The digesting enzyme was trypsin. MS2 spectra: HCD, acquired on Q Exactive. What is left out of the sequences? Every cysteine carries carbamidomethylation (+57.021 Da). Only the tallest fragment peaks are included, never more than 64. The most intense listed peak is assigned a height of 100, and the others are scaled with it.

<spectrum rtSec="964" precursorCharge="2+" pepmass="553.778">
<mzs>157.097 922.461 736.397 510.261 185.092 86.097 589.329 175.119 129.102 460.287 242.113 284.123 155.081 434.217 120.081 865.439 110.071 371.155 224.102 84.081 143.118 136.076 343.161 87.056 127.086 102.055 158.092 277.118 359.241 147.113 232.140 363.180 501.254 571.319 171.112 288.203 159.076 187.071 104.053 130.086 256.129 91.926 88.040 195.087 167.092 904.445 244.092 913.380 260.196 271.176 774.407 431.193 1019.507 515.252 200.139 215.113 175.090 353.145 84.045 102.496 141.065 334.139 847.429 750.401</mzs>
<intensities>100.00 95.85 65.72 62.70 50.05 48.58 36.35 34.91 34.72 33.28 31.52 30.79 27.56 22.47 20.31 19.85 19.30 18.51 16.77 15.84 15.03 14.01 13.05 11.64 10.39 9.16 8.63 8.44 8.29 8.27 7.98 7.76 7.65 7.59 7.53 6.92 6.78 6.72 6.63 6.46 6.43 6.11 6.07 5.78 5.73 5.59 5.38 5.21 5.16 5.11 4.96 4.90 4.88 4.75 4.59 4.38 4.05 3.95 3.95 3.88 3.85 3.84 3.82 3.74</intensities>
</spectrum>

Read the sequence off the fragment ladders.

The precursor at m/z 553.778, charge 2+, has a neutral mass of 1105.541 Da.

y series, C-terminal end first, starting from the mass of water plus a proton (19.018):
y1 175.119: +156.101 = R
y2 288.203: +113.084 = L/I
y3 359.241: +71.038 = A
y4 460.287: +101.046 = T
y5 589.329: +129.042 = E
y6 736.397: +147.068 = F
y7 865.439: +129.042 = E
y8 922.461: +57.022 = G
y9 1019.507: +97.046 = P
What remains between the final y ion and the whole peptide (MH+)? 87.04 = S

b-ion series, N-terminus onward, starting at 1.007 (a proton):
b2 185.092: +184.085 = a gap, perhaps P + S
b3 242.113: +57.021 = G
b4 371.155: +129.042 = E

Sequence matched: SPGEFETALR (theoretical mass 1105.540 Da). The masses do not tell L from I, so that choice is not read from the ladders.

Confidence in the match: 99%
Peak assignments: 84.045 [imm. E-H2O], 86.097 [imm. L/I], 102.055 [imm. E], 120.081 [imm. F], 127.086 [int. PG-CO], 155.081 [int. PG], 157.097 [a2], 158.092 [y1-NH3], 159.076 [int. GE-CO], 175.119 [y1], 185.092 [b2], 187.071 [int. GE], 224.102 [b3-H2O], 242.113 [b3], 271.176 [y2-NH3], 277.118 [int. EF], 284.123 [int. PGE], 288.203 [y2], 334.139 [int. GEF], 343.161 [a4], 353.145 [b4-H2O], 359.241 [y3], 371.155 [b4], 431.193 [int. PGEF], 460.287 [y4], 501.254 [y9-H2O++], 510.261 [y9++], 571.319 [y5-H2O], 589.329 [y5], 736.397 [y6], 847.429 [y7-H2O], 865.439 [y7], 904.445 [y8-H2O], 922.461 [y8], 1019.507 [y9]